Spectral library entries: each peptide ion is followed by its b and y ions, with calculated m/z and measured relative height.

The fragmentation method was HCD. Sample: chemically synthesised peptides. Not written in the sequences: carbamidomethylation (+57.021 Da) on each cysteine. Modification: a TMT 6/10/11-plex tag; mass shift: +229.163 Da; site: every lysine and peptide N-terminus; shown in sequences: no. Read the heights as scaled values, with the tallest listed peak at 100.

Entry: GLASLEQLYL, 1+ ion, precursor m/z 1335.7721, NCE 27
287.192 2 b1
400.276 10 b2
471.313 19 b3
558.345 18 b4
671.429 27 b5
800.472 50 b6
928.530 69 b7
1041.614 100 b8
1204.677 60 b9

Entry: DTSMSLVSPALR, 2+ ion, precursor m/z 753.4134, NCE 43
175.119 100 y1
288.203 7 y2
345.197 65 b1
446.245 20 b2
456.293 29 y4
533.277 33 b3
543.325 15 y5
642.393 8 y6
664.317 24 b4
751.349 55 b5
755.477 7 y7
842.509 9 y8
864.433 30 b6
963.502 10 b7
973.550 3 y9
1050.534 5 b8
1060.582 5 y10
1161.630 6 y11

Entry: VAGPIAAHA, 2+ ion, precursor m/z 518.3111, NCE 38
227.114 93 y2
298.151 16 y3
329.239 24 b1
369.188 8 y4
400.276 20 b2
457.297 57 b3
482.272 3 y5
554.350 7 b4
667.434 56 b5
707.383 3 y8
738.471 100 b6
809.508 83 b7

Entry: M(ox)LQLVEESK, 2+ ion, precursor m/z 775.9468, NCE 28
376.276 40 y1
377.206 75 b1
463.308 98 y2
490.290 41 b2
592.350 64 y3
618.348 39 b3
721.393 100 y4
731.432 51 b4
820.461 83 y5
830.501 41 b5
933.545 48 y6
959.543 13 b6
1061.604 31 y7
1088.586 20 b7
1174.688 48 y8

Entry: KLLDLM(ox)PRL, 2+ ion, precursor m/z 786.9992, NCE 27
385.256 9 y3
464.815 3 b4++
532.291 2 y4
587.428 7 b1
594.875 5 b6++
645.375 100 y5
700.512 3 b2
721.452 19 b8++
760.402 4 y6
813.596 4 b3
873.486 3 y7
928.623 92 b4
986.570 5 y8
1041.707 2 b5
1188.743 3 b6

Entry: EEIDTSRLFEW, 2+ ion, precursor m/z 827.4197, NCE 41
205.097 13 y1
334.140 3 y2
359.213 35 b1
488.255 61 b2
530.777 19 b7++
587.319 3 b8++
601.339 30 b3
660.854 4 b9++
716.366 100 b4
725.375 8 b10++
750.393 5 y5
817.414 26 b5
837.425 8 y6
904.446 16 b6
938.473 60 y7
1053.500 10 y8
1060.547 2 b7
1166.584 13 y9
1295.627 16 y10

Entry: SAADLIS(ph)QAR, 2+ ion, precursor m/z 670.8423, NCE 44
175.119 44 y1
246.156 6 y2
317.202 20 b1
374.215 5 y3
384.194 1 y6++
388.239 15 b2
459.276 13 b3
574.303 100 b4
687.387 24 b5
800.472 2 b6

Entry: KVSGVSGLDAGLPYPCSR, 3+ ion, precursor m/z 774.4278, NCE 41
175.119 14 y1
260.121 3 y4++
262.151 7 y2
294.218 10 b1++
341.652 1 y5++
343.752 7 b2++
387.268 16 b3++
390.179 2 y6++
415.779 31 b4++
422.182 4 y3
465.313 23 b5++
508.829 32 b6++
519.234 46 y4
537.340 49 b7++
587.428 13 b1
593.882 14 b8++
651.395 100 b9++
682.298 10 y5
686.914 20 b10++
715.424 32 b11++
771.966 2 b12++
773.529 4 b3
779.350 66 y6
830.550 10 b4
892.435 3 y7
929.618 5 b5
949.456 14 y8
1016.650 3 b6
1020.493 21 y9
1073.672 5 b7
1135.520 9 y10
1248.604 2 y11
1301.783 4 b9
1305.626 2 y12
1372.820 1 b10
1392.658 3 y13
1429.842 4 b11
1635.780 2 y16

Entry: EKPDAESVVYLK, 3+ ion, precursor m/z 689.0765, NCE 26
376.276 17 y1
464.779 100 b4++
489.360 17 y2
564.819 17 b6++
608.335 33 b7++
652.423 50 y3
657.869 67 b8++
707.403 83 b9++
751.492 33 y4
788.935 33 b10++
1137.672 33 y8

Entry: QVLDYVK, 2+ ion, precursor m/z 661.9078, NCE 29
358.229 47 b1
376.276 36 y1
457.297 37 b2
475.344 13 y2
570.381 25 b3
638.407 96 y3
685.408 100 b4
753.434 30 y4
848.472 21 b5
866.518 53 y5
947.540 28 b6
965.587 46 y6